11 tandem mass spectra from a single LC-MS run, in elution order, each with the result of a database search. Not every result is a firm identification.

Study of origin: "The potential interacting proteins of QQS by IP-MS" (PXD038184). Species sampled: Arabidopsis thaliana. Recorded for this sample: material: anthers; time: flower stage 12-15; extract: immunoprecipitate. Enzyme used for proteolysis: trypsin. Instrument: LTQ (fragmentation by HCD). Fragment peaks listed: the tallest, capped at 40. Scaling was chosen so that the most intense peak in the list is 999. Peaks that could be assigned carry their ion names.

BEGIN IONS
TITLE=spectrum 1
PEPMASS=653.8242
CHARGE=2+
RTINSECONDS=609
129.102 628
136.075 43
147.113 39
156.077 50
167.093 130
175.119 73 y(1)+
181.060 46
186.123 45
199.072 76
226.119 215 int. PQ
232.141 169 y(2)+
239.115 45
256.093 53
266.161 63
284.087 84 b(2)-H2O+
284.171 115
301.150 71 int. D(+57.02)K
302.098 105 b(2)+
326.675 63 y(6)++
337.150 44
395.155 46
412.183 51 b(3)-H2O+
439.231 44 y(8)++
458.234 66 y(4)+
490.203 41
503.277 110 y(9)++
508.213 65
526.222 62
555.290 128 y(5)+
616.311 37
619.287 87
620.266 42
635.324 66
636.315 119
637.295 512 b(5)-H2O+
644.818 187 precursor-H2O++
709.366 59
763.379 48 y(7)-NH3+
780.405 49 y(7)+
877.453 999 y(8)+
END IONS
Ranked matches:
  ED(+57.02)KPQPPPEGR: 0.30
  (+57.02)-EDKPQPPPEGR: 0.25
  E(+57.02)DKPQPPPEGR: 0.20
  anything else: 0.25
Precursor neutral mass: 1305.634 Da

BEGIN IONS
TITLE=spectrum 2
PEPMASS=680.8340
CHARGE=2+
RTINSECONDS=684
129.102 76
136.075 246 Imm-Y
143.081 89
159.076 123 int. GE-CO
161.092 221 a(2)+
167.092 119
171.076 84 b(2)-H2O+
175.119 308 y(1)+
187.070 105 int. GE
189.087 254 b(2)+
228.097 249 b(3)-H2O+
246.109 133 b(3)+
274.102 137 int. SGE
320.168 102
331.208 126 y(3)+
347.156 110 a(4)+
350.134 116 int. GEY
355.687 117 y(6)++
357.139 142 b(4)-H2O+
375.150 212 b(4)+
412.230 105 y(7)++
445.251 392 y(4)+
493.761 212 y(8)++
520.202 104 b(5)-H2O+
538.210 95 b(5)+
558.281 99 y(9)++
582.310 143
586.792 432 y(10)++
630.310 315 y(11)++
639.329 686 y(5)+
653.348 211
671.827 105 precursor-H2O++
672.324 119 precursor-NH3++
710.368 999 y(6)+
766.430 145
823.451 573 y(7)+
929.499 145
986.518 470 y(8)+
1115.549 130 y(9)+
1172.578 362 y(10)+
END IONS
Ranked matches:
  TSGEYLAH(+57.02)NGVR: 0.75
  anything else: 0.25
Precursor neutral mass: 1359.653 Da

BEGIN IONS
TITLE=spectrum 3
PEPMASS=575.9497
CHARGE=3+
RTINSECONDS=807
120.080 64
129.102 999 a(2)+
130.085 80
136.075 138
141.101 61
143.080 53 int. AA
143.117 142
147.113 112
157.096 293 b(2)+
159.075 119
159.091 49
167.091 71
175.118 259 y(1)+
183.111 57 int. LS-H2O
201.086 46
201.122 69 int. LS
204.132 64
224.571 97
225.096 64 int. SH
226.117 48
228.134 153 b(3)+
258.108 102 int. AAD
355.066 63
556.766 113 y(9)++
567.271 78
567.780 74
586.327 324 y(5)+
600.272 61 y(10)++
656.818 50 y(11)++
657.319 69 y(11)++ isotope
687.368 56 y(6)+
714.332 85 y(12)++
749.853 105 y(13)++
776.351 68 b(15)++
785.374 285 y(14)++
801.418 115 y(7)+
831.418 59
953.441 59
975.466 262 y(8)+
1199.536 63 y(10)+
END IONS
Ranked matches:
  GVAADLSHC(+71.04)NTPSQVR: 0.90
Elemental formula: C70H116N24O25S
Bonds covered: 11 of 15
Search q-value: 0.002
Precursor neutral mass: 1724.827 Da

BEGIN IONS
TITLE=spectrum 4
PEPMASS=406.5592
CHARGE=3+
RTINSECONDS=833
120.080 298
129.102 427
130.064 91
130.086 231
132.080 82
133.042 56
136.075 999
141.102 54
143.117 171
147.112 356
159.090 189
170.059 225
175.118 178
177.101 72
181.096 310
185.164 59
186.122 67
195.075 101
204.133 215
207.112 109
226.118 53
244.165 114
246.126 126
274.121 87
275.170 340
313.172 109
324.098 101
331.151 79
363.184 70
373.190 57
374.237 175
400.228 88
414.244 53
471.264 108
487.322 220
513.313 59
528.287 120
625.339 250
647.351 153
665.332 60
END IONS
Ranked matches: unidentified
Precursor neutral mass: 1216.656 Da

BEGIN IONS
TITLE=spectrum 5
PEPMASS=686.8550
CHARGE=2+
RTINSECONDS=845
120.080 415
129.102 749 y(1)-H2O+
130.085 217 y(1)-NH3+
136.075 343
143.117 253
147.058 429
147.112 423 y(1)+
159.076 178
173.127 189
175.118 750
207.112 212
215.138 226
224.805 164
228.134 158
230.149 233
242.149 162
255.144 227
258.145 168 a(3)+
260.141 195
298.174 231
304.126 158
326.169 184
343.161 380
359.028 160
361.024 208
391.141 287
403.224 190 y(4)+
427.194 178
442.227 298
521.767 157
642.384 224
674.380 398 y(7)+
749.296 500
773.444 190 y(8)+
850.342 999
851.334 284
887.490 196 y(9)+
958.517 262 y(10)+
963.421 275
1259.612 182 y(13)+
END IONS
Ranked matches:
  IN(+0.98)GEANVTAVNAAK: 0.90
Elemental formula: C57H97N17O22
Bonds covered: 7 of 13
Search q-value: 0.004
Precursor neutral mass: 1371.695 Da

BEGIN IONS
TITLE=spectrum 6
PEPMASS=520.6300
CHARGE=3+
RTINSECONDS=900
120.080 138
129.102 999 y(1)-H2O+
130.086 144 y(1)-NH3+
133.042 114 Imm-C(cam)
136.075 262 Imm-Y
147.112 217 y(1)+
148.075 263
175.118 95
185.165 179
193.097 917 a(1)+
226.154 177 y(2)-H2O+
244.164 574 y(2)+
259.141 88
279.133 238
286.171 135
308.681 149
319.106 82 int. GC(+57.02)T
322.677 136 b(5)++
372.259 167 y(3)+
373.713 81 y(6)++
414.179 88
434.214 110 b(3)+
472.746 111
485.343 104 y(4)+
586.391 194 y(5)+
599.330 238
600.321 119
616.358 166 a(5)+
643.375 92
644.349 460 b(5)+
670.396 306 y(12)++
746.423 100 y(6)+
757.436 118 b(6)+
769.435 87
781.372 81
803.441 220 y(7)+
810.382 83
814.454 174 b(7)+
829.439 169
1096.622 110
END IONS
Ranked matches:
  (+57.02)-YGRPLLGC(+57.02)TIKPK: 0.75
  anything else: 0.25
Precursor neutral mass: 1558.868 Da

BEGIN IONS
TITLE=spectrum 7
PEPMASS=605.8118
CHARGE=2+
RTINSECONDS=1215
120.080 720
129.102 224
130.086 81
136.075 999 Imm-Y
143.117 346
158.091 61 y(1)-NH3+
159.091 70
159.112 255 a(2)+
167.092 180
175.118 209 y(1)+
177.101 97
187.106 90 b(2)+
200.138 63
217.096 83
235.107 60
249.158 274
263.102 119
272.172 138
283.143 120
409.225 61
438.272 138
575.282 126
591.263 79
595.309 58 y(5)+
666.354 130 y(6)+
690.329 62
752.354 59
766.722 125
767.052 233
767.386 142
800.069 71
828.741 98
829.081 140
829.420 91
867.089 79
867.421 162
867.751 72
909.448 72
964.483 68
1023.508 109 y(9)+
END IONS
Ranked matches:
  SVEDIAYSVAR selected as M+1: 0.70
  anything else: 0.30
Precursor neutral mass: 1209.609 Da (M+1 peak)

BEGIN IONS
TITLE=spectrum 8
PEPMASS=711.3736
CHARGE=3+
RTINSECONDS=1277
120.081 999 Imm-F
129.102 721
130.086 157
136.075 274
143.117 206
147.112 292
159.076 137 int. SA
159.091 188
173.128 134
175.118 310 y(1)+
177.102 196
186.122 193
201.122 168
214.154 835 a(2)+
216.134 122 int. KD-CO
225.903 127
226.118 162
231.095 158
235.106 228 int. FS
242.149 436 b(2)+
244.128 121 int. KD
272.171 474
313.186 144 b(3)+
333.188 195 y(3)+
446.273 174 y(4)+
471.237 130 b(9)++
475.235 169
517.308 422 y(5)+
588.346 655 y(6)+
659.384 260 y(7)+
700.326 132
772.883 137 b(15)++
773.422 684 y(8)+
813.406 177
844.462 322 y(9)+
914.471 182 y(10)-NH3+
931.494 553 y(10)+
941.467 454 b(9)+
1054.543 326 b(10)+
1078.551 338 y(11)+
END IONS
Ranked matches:
  (+57.02)-ALAGQKDEALFSANAAALASR: 0.70
  anything else: 0.30
Precursor neutral mass: 2131.099 Da

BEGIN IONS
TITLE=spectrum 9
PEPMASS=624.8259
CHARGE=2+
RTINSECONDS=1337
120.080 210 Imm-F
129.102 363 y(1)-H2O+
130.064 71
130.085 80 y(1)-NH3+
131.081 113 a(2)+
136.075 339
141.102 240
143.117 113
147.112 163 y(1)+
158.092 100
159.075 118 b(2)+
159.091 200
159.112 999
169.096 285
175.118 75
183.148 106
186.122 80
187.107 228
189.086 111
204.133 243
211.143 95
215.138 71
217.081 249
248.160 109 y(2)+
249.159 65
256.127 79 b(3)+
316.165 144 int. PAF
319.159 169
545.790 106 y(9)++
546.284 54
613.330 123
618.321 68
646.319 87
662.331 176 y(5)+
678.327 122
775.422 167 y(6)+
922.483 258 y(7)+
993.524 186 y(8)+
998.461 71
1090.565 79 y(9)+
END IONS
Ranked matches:
  SAPAFIELD(+57.02)TK: 0.40
  SAPAFIE(+57.02)LDTK: 0.30
  anything else: 0.30
Precursor neutral mass: 1247.637 Da

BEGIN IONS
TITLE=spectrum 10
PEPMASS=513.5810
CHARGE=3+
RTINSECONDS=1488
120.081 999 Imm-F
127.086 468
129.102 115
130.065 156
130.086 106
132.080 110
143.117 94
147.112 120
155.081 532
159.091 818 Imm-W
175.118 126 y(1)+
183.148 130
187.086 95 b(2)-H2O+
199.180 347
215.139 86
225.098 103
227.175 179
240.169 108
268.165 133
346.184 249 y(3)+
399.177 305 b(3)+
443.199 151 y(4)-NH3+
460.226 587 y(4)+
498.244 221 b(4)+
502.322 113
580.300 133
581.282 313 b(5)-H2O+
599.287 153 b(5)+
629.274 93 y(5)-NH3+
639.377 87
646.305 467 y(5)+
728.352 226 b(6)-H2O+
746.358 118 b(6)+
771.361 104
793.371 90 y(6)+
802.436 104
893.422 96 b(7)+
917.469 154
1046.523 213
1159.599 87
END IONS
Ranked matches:
  FGH(+57.02)VTFFWNGNR: 0.45
  (+57.02)-FGHVTFFWNGNR: 0.25
  anything else: 0.30
Precursor neutral mass: 1537.721 Da

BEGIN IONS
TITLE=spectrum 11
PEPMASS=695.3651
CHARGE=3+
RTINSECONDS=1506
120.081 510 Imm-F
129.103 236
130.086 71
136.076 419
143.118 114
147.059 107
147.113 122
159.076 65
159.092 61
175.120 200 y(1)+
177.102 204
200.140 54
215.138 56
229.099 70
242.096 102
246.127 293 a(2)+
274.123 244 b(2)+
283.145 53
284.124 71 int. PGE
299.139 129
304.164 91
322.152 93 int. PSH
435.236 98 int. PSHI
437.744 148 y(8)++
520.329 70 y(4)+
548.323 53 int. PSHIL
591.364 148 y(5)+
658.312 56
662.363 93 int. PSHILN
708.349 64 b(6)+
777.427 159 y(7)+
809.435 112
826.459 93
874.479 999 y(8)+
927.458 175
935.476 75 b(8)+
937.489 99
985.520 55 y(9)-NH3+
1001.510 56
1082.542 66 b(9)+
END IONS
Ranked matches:
  VC(+71.04)PSHILNFQPGEAFVVR: 0.75
  anything else: 0.25
Precursor neutral mass: 2083.073 Da